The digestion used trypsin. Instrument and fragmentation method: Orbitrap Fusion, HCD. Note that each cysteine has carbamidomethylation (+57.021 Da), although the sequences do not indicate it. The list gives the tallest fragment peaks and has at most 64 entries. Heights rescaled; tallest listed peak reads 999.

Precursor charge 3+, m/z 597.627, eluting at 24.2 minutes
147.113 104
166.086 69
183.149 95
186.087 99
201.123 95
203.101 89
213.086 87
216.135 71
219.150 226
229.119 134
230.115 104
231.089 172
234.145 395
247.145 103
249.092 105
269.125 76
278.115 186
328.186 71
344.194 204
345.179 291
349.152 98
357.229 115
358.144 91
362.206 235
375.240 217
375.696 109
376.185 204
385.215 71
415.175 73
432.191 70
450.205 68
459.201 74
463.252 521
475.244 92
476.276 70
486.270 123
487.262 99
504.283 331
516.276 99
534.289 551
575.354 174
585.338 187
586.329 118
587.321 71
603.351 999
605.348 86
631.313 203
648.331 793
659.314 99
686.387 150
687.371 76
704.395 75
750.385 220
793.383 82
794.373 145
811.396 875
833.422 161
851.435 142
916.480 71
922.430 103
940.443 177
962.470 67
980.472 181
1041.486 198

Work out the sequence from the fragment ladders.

The precursor ion at m/z 597.627 carries charge 3+, so its neutral mass is 1789.859 Da.

The y ladder begins at 19.018 (water plus a proton) and is read from the C-terminus:
y1 147.113: +128.095 = K
y2 234.145: +87.032 = S
y3 362.206: +128.061 = Q
y4 463.252: +101.046 = T
y5 534.289: +71.037 = A
y6 648.331: +114.042 = N
y7 811.396: +163.065 = Y
y8 940.443: +129.047 = E
y9 1041.486: +101.043 = T
Difference between MH+ and the last y ion: 749.38 = an open gap

Beginning at a proton (1.007), read the b ions from the N-terminus:
b? 375.240: +374.233 = an open gap
b? 504.283: +129.043 = E
b? 603.351: +99.068 = V
b? 750.385: +147.034 = M(+15.99)
b? 851.435: +101.050 = T
b? 980.472: +129.037 = E

The steps fix <374.233>EVM(+15.99)TEYNATQSK, where a mass stands for residues that they leave open.

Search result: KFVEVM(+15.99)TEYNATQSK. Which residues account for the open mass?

KFV weighs 374.232, for the gap of 374.233.
Its calculated mass is 1789.856 Da, and the precursor gives 1789.859.

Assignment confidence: confident
Peak identities: 147.113 -> y1; 186.087 -> internal NA; 201.123 -> internal VE-CO; 216.135 -> y2-H2O; 219.150 -> internal FV-CO; 229.119 -> internal VE; 230.115 -> internal TQ; 234.145 -> y2; 247.145 -> internal FV; 249.092 -> internal M(+15.99)T; 278.115 -> internal YN; 328.186 -> internal VEV; 344.194 -> y3-H2O; 345.179 -> y3-NH3; 349.152 -> internal YNA; 357.229 -> b3-H2O; 362.206 -> y3; 375.240 -> b3; 375.696 -> b6++; 376.185 -> internal FVE; 463.252 -> y4; 486.270 -> b4-H2O; 504.283 -> b4; 516.276 -> y5-H2O; 534.289 -> y5; 575.354 -> a5; 585.338 -> b5-H2O; 586.329 -> b5-NH3; 603.351 -> b5; 648.331 -> y6; 686.387 -> b6-CH4SO; 750.385 -> b6; 793.383 -> y7-H2O; 794.373 -> y7-NH3; 811.396 -> y7; 833.422 -> b7-H2O; 851.435 -> b7; 916.480 -> b8-CH4SO; 922.430 -> y8-H2O; 940.443 -> y8; 962.470 -> b8-H2O; 980.472 -> b8; 1041.486 -> y9